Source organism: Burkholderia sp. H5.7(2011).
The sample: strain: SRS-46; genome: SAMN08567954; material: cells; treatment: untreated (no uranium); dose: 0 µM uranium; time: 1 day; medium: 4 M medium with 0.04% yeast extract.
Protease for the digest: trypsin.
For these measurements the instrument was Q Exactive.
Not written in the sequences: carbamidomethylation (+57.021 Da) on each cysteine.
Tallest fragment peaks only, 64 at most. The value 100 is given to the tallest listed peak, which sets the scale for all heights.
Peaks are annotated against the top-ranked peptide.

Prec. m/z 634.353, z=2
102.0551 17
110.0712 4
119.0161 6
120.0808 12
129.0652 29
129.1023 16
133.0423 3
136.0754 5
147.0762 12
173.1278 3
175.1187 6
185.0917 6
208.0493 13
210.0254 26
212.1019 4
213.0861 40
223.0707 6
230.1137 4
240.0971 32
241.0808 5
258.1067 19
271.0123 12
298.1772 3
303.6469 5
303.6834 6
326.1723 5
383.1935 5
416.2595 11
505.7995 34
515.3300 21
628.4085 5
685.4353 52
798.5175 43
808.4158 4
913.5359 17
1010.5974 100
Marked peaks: y(1) at 175.1187 | y(3) at 416.2595 | y(4) at 515.3300 | y(5) at 628.4085 | y(6) at 685.4353 | y(7) at 798.5175 | y(8) at 913.5359 | y(9) at 1010.5974 | y(9)²⁺ at 505.7995 | b(2) at 258.1067 | b(2)-H2O at 240.0971 | b(2)-NH3 at 241.0808 | a(1) at 102.0551 | a(2) at 230.1137 | internal PD-CO at 185.0917 | internal PD at 213.0861 | internal PDL at 326.1723 | internal PDLG at 383.1935
Putative IDs:
1) EQPDLGLVQLR | 0.99
Calculated mass: 1266.6932 Da; Bonds covered: 8 of 10; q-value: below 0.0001; Residues the ladder does not order: E1-Q2, Q9-L10